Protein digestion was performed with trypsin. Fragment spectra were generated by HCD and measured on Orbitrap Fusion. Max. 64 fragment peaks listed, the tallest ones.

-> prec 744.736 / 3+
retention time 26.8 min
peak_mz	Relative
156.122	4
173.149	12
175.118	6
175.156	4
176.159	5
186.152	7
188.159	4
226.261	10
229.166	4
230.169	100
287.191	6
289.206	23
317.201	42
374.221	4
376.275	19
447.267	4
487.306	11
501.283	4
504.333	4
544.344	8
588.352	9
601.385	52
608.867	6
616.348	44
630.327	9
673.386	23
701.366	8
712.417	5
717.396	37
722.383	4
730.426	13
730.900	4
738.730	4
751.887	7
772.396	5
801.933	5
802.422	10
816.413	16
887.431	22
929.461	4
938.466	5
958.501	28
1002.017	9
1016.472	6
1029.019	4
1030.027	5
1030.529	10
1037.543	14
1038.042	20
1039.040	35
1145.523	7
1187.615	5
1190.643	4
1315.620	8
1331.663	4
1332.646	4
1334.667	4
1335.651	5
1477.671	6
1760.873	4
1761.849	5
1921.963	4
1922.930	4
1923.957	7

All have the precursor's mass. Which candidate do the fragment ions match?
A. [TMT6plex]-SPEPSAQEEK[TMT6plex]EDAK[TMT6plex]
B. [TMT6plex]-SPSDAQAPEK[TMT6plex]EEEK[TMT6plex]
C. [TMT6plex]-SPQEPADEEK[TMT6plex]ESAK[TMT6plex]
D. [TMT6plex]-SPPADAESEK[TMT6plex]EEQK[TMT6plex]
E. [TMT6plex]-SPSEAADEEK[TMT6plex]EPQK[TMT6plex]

The peptide is [TMT6plex]-SPSEAADEEK[TMT6plex]EPQK[TMT6plex] (E). The b and y ion matches total 3 for A, 4 for B, 3 for C, 4 for D and 20 for E.

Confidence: 99%
Fragment matches:
230.169,intact tag
289.206,a1
317.201,b1
376.275,y1
487.306,y2-NH3
501.283,b3
504.333,y2
544.344,y5(2+)
601.385,y3
608.867,y6(2+)
616.348,internal EEK[TMT6plex]
630.327,b4
673.386,y7(2+)
701.366,b5
712.417,y4-H2O
722.383,y8-NH3(2+)
730.426,y4
730.900,y8(2+)
738.730,prec-H2O(3+)
751.887,b10(2+)
772.396,b6
801.933,y10(2+)
816.413,b11(2+)
887.431,b7
958.501,y13(2+)
1016.472,b8
1145.523,b9